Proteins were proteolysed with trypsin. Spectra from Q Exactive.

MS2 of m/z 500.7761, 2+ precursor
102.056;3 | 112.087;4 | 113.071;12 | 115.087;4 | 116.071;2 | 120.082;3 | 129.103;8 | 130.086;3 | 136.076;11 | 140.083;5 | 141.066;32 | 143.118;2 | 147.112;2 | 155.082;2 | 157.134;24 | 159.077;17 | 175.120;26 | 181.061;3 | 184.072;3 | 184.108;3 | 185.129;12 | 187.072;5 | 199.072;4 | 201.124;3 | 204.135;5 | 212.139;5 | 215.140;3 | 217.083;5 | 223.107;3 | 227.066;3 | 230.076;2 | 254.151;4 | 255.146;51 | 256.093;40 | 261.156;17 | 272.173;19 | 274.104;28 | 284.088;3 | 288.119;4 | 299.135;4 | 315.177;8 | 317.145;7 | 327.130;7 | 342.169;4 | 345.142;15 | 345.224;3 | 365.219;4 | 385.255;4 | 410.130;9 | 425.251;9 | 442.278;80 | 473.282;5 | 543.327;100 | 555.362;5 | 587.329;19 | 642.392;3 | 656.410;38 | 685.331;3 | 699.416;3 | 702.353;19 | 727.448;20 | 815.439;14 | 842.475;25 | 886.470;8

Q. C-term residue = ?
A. Arginine (R)

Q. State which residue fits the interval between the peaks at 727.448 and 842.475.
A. gap=115.027; residue=aspartate (D); residue mass=115.027

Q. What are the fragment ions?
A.
* 112.087 = immonium R-NH3
* 141.066 = b2-H2O
* 157.134 = int(AI-CO)
* 159.077 = b2
* 175.120 = y1
* 185.129 = int(AI)
* 187.072 = int(DA)
* 199.072 = int(TD-H2O)
* 215.140 = int(IT)
* 217.083 = int(TD)
* 255.146 = y2-NH3
* 256.093 = b3-H2O
* 272.173 = y2
* 274.104 = b3
* 288.119 = int(TDA)
* 317.145 = a4
* 327.130 = b4-H2O
* 345.142 = b4
* 385.255 = y3
* 425.251 = y4-NH3
* 442.278 = y4
* 543.327 = y5
* 656.410 = y6
* 727.448 = y7
* 842.475 = y8

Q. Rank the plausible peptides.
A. GTDAITGLPR
Conf.: 99%

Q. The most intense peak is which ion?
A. mz=543.327; ion=y5; description=the last 5 residues (TGLPR), charge 1+

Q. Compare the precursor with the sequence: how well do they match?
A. Taking 500.7747 as the calculated m/z, the error equals +2.7 ppm.

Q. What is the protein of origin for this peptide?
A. Cell shape-determining protein MreB (mreB, A0A0B7GWY9, Treponema phagedenis), residues 231 to 240; it is shared, with other genes numbering 3.